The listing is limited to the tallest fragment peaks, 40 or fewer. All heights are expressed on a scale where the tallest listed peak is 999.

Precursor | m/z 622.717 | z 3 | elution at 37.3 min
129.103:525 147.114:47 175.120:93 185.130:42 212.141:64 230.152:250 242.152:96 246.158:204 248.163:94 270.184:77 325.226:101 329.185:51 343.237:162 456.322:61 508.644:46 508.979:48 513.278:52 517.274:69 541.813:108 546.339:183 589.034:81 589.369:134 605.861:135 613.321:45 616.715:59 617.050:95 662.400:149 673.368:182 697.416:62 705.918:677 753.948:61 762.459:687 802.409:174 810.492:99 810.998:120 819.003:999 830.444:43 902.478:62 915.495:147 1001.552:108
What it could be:
1. TKLLSLKLSHTRLEAR (confidence 99%)
PTMs: none
Formula: C82H148N26O23
Bonds covered: 9 of 15
Protein's organism: Homo sapiens
Observed mass: 1865.129 Da
Ion assignments:
mz,ion
175.120,y1
212.141,b2-H2O
230.152,b2
246.158,y2
325.226,b3-H2O
343.237,b3
456.322,b4
508.644,y13^3
508.979,y13^3 M+1
541.813,y9^2
546.339,y14^3
589.034,y15^3
589.369,y15^3 M+1
605.861,y10^2
616.715,precursor-H2O^3
617.050,precursor-NH3^3
662.400,y11^2
705.918,y12^2
753.948,y13-NH3^2
762.459,y13^2
810.492,y14-NH3^2
810.998,b14^2
819.003,y14^2

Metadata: Species sampled: Homo sapiens. Proteins were digested with trypsin. Precursor fragmentation: HCD.